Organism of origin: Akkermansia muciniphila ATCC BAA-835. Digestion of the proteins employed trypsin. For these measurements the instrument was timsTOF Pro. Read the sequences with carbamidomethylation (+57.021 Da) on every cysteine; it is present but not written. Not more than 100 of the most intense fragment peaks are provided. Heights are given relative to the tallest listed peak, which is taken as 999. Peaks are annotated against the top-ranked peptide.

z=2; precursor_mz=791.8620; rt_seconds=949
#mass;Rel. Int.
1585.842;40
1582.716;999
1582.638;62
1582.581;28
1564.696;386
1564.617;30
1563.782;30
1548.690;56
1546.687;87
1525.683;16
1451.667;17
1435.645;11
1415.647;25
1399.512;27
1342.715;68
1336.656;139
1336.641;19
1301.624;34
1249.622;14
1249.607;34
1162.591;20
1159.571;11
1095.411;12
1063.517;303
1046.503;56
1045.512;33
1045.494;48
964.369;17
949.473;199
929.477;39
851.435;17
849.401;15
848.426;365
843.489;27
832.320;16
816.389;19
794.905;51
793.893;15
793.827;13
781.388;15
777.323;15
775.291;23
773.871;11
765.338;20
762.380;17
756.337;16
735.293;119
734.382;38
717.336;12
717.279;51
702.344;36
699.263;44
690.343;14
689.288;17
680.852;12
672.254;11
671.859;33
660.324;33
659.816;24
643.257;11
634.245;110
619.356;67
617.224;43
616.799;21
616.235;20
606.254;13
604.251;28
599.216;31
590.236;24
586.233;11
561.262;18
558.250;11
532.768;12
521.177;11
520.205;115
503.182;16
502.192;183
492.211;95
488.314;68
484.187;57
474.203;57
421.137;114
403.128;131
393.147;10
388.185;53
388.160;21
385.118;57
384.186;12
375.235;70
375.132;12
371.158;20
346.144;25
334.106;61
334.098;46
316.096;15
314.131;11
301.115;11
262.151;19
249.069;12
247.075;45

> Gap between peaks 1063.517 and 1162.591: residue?
The difference is 99.074, which corresponds to valine (V), residue mass 99.068.

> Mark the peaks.
262.151: y2 +SR
375.235: y3 +L
488.314: y4 +L
619.356: y5 +M
734.382: y6 +D
848.426: y8 +GG
949.473: y9 +T
1063.517: y10 +N
1162.591: y11 +V
1249.622: y12 +S
1336.656: y13 +S
1451.667: y14 +D
247.075: b2 +MD
334.106: b3 +S
421.137: b4 +S
520.205: b5 +V
634.245: b6 +N
735.293: b7 +T
964.369: b10 +GGD
1095.411: b11 +M
1045.512: y10-H2O
1046.503: y10-NH3
616.799: y12-NH3 2+
659.816: y13-H2O 2+
660.324: y13-NH3 2+
717.336: y14-H2O 2+
316.096: b3-H2O
403.128: b4-H2O
502.192: b5-H2O
616.235: b6-H2O
617.224: b6-NH3
717.279: b7-H2O
775.291: b8-NH3
832.320: b9-NH3
492.211: a5
606.254: a6
1582.716: precursor

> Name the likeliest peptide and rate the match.
MDSSVNTGGDMLLSR - near certain, 99%

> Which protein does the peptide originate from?
TonB-dependent receptor (Amuc_0336, B2UMW9), residues 106 to 120.

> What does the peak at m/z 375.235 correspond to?
The peak at m/z 375.235 is the ion y3, which here means the last 3 residues (LSR), charge 1+.